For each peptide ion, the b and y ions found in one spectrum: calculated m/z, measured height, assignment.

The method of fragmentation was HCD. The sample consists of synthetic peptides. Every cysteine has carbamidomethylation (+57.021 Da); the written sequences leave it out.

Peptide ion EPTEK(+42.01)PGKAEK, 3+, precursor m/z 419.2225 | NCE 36
147.113 14 y1
227.103 2 b2
266.658 1 y5^2
276.155 5 y2
315.184 18 y6^2
347.193 17 y3
400.237 15 y7^2
464.759 1 y8^2
475.287 6 y4
515.282 4 y9^2
532.309 21 y5
629.362 100 y6
799.467 10 y7
928.510 1 y8

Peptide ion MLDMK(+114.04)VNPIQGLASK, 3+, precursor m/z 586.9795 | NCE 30
147.113 8 y1
234.145 14 y2
245.132 33 b2
305.182 16 y3
360.159 30 b3
407.245 52 y8^2
418.266 5 y4
464.267 5 y9^2
473.728 7 b7^2
475.287 38 y5
491.199 5 b4
522.254 12 b8^2
603.346 83 y6
634.870 14 y11^2
700.390 11 y12^2
716.430 19 y7
733.337 8 b5
757.903 17 y13^2
813.483 100 y8
832.406 16 b6
927.526 40 y9
946.448 23 b7
1026.594 22 y10
1156.585 3 b9

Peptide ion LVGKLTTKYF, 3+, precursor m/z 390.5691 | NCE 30
166.086 75 y1
213.160 27 b2
270.181 12 b3
329.150 80 y2
398.276 51 b4
450.763 37 y7^2
457.245 47 y3
479.274 100 y8^2
528.808 69 y9^2
558.292 35 y4
659.340 73 y5
772.424 76 y6
900.519 6 y7
957.540 16 y8

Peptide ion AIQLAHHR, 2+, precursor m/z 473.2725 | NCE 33
175.119 96 y1
185.128 28 b2
260.641 5 y4^2
312.178 40 y2
313.187 41 b3
317.183 6 y5^2
426.271 7 b4
437.754 12 y7^2
449.237 45 y3
520.274 80 y4
633.358 94 y5
634.367 26 b6
761.417 100 y6
771.426 5 b7

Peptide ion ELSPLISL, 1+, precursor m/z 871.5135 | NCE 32
219.134 5 y2
243.134 3 b2
330.166 23 b3
332.218 5 y3
427.219 100 b4
540.303 62 b5
653.387 28 b6
740.419 9 b7

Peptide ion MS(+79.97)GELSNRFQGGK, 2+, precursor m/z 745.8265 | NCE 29
147.113 22 y1
204.134 26 y2
261.156 87 y3
389.214 18 y4
447.233 6 y8^2
485.110 8 b4
503.775 32 y9^2
536.283 25 y5
568.296 14 y10^2
596.807 97 y11^2
680.306 16 y12^2
692.384 18 y6
806.427 35 y7
893.459 100 y8
1006.543 54 y9
1135.585 10 y10
1192.607 9 y11

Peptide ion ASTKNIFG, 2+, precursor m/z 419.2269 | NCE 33
159.076 30 b2
223.108 66 y2
308.177 6 b6^2
388.219 20 b4
450.235 4 y4
502.262 98 b5
578.330 9 y5
615.346 100 b6
679.377 12 y6
766.409 6 y7

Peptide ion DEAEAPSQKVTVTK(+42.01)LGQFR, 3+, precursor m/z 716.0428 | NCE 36
175.119 53 y1
245.077 84 b2
316.114 38 b3
445.157 15 b4
446.256 6 y7^2
507.267 58 y4
620.352 48 y5
767.441 7 y13^2
790.457 25 y6
815.967 24 y14^2
891.505 55 y7
990.573 25 y8
1091.621 100 y9
1190.689 53 y10
1318.784 21 y11
1533.875 4 y13

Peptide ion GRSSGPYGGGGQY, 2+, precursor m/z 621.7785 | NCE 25
182.081 46 y1
214.130 12 b2
310.140 17 y2
438.702 31 b10^2
445.215 30 b5
467.212 19 b11^2
481.204 19 y5
531.242 84 b12^2
538.226 39 y6
705.331 100 b7
762.353 39 b8
819.374 41 b9
876.396 29 b10
933.417 34 b11
1061.476 36 b12

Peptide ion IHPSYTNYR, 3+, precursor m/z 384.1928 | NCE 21
169.595 1 y2^2
175.119 9 y1
226.616 2 y3^2
251.150 56 b2
277.140 15 y4^2
338.182 43 y2
348.203 1 b3
350.177 6 b6^2
435.235 19 b4
450.714 6 y7^2
452.225 100 y3
519.244 3 y8^2
553.273 42 y4
598.298 25 b5
699.346 5 b6
716.336 2 y5
803.368 2 y6
813.389 1 b7

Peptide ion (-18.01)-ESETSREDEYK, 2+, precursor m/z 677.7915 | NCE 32
147.113 62 y1
199.071 4 b2
310.176 86 y2
328.114 5 b3
401.172 3 b7^2
429.162 7 b4
439.219 17 y3
458.686 1 b8^2
463.714 2 y7^2
514.238 11 y8^2
554.246 6 y4
578.759 2 y9^2
622.276 1 y10^2
672.295 6 b6
683.288 4 y5
801.337 6 b7
839.389 2 y6
916.364 57 b8
926.421 4 y7
1045.407 100 b9
1208.470 32 b10

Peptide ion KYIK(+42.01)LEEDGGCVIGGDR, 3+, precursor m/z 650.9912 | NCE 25
175.119 3 y1
259.140 9 y5^2
290.146 1 y2
292.166 1 b2
308.674 5 y6^2
347.167 9 y3
388.690 6 y7^2
404.189 90 y4
405.250 8 b3
409.245 1 b6^2
417.200 1 y8^2
503.225 1 y10^2
517.273 100 y5
531.279 2 b8^2
559.790 1 b9^2
575.355 16 b4
588.301 4 b10^2
616.341 38 y6
668.316 20 b11^2
688.439 19 b5
688.809 3 y13^2
717.850 13 b12^2
773.862 3 y14^2
774.392 4 b13^2
776.372 11 y7
817.482 13 b6
833.393 7 y8
890.415 8 y9
946.524 6 b7
1005.442 9 y10
1061.551 7 b8
1118.573 5 b9
1134.484 4 y11
1175.594 11 b10
1263.527 1 y12
1335.625 14 b11
1434.693 7 b12